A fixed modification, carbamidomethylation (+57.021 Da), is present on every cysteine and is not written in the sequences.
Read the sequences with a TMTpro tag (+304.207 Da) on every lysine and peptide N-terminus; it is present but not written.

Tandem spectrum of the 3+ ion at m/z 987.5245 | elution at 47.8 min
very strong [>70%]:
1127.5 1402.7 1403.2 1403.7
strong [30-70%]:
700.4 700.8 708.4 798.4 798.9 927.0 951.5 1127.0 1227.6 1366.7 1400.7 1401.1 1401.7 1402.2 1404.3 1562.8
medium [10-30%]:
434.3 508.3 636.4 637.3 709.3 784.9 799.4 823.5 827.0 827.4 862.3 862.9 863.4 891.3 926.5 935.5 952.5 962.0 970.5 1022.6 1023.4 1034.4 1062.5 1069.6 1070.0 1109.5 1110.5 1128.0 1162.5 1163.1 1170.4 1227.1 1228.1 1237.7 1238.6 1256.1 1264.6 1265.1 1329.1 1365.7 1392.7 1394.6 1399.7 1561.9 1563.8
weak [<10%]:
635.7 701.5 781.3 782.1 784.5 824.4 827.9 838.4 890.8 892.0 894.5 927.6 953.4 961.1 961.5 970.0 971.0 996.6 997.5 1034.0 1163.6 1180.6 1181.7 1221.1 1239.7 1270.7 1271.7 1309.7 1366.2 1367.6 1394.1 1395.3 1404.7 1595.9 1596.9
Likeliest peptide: ESTSEKEPVGAGASAGADAEGK [99%]
Chemical formula: C106[13C]21H209N27[15N]6O46 | Precursor error: -1.3 ppm | Intensity explained: 41% | Bonds covered: 19 of 21 | Protein match: Uncharacterized protein (KY5_5105, A0A291QF85) | Organism: Streptomyces formicae | Neutral mass: 2959.552 Da | Residues whose order the peaks leave open: S4-E5, P8-V9
Assigned peaks:
434.3 → b1
508.3 → y2
637.3 → y3
700.4 → b7^2+
708.4 → y4
781.3 → y15^2+
798.9 → b9^2+
823.5 → y5
824.4 → y5 isotope
827.0 → b10^2+
838.4 → b5
862.9 → b11^2+
890.8 → b12^2+
894.5 → y6
926.5 → b13^2+
951.5 → y7
952.5 → y7 isotope
961.1 → b14-H2O^2+
970.5 → b14^2+
996.6 → b15-H2O^2+
1022.6 → y8
1023.4 → y8 isotope
1034.0 → b16^2+
1062.5 → y17^2+
1070.0 → b17^2+
1109.5 → y9
1127.5 → b18^2+
1163.1 → b19^2+
1170.4 → y19^2+
1180.6 → y10
1181.7 → y10 isotope
1221.1 → y20^2+
1227.6 → b20^2+
1237.7 → y11
1238.6 → y11 isotope
1256.1 → b21^2+
1270.7 → b6
1271.7 → b6 isotope
1365.7 → y13
1399.7 → b7
1561.9 → y15
1562.8 → y15 isotope
1595.9 → b9

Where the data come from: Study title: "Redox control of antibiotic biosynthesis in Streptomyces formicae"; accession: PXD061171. This sample is of Streptomyces formicae origin. Sample details: material: whole-cell biomass; medium: SFM agar; time: 5 days growth. Digestion enzyme: trypsin. Instrument: Orbitrap Eclipse (fragmentation by CID). Expect fragment mass errors of up to 0.5 m/z.